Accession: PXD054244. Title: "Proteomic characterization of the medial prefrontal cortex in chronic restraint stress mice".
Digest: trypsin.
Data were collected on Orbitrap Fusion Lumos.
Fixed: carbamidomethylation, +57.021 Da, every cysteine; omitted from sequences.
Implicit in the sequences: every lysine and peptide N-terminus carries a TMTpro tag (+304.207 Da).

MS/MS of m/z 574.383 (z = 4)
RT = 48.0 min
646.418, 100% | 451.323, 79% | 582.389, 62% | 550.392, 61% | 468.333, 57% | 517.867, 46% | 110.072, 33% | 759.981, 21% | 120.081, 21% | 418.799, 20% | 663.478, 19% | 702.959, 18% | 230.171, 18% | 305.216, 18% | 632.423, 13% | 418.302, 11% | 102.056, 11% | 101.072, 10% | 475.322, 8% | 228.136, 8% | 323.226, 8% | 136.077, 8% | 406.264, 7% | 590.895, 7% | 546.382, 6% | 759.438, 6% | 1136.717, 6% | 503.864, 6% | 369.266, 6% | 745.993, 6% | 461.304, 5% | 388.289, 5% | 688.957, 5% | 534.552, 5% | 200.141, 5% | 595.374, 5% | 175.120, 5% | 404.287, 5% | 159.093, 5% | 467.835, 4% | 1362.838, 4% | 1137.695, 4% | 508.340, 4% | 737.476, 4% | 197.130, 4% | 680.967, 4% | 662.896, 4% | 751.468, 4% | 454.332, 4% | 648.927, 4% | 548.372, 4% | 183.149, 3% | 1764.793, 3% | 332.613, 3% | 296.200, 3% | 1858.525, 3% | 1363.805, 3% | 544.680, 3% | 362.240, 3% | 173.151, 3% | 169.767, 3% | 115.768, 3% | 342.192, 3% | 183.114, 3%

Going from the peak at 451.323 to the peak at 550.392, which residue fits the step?
The spacing comes out at 99.069. That corresponds to valine (V), residue mass 99.068.

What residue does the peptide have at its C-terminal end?
Lysine (K).

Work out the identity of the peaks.
451.323 = y1; 550.392 = y2; 663.478 = y3; 369.266 = b1++; 418.799 = b2++; 468.333 = b3++; 517.867 = b4++; 582.389 = b5++; 646.418 = b6++; 702.959 = b7++; 759.981 = b8++; 751.468 = b8-NH3++; 200.141 = internal LN-CO; 228.136 = internal LN; 101.072 = imm Q; 102.056 = imm E; 305.216 = tag ion

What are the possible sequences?
KVVVEQLNLLVK
Conf.: 99%
Other candidates: none close